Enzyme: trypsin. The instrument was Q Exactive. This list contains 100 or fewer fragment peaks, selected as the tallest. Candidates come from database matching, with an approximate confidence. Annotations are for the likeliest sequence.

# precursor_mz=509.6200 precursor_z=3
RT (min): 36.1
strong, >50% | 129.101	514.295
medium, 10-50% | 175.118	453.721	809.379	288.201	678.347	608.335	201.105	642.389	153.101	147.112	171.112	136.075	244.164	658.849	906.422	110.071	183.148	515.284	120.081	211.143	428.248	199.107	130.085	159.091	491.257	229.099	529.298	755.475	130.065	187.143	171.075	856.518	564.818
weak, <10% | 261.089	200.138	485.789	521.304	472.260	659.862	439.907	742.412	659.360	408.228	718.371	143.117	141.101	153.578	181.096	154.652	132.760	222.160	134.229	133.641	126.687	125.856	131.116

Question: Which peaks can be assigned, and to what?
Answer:
175.118 y(1)+ +R
288.201 y(2)+ +I
514.295 y(4)+ +PE
642.389 y(5)+ +K
755.475 y(6)+ +I
856.518 y(7)+ +T
485.789 y(8)++ +N
529.298 y(9)++ +S
564.818 y(10)++ +A
608.335 y(11)++ +S
211.143 b(2)+ +LP
183.148 a(2)+

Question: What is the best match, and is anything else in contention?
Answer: LPTSASNTIKPEIR
ID confidence: confident, 99%

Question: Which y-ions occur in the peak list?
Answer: y1, y2, y4, y5, y6, y7, y8, y9, y10 and y11.

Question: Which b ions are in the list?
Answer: b2.